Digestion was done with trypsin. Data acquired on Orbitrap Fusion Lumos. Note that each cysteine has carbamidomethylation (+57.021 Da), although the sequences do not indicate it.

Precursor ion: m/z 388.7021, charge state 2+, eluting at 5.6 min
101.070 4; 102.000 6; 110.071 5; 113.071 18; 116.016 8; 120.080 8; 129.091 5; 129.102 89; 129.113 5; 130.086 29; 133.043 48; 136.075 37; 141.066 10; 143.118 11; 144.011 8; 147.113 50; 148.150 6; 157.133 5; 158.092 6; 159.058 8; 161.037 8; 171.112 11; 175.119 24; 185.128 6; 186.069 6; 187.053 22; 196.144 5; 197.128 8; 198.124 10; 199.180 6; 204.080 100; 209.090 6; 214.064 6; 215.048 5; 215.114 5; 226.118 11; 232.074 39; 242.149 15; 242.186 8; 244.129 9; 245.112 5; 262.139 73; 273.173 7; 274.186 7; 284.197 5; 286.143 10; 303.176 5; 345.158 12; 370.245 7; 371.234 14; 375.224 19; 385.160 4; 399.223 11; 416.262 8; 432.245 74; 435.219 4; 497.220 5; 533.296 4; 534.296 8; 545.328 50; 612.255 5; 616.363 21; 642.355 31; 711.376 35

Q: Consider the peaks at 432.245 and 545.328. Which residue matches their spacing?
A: The gap is 113.083, which matches leucine or isoleucine (L/I), residue mass 113.084.

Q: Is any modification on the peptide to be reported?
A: No.

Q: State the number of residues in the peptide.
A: Length: 7 residues.

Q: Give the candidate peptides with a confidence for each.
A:
  CALGLDK (99%)

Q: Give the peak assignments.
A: 204.08 (a2), 129.10 (y1-H2O), 432.25 (y4), 262.14 (y2), 545.33 (y5), 147.11 (y1), 133.04 (a1), 232.07 (b2), 130.09 (y1-NH3), 616.36 (y6), 375.22 (y3), 242.15 (int(ALG)), 345.16 (b3), 171.11 (int(LG)), 399.22 (int(LGLD)), 143.12 (int(LG-CO)), 244.13 (y2-H2O), 214.06 (b2-H2O), 185.13 (int(AL)), 284.20 (int(LGL)), 157.13 (int(AL-CO)), 245.11 (y2-NH3)

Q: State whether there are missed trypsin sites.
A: Missed sites: 0.

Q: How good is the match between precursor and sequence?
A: With a calculated m/z of 388.7022, the error comes to -0.2 ppm.

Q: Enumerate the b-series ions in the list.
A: b2 and b3.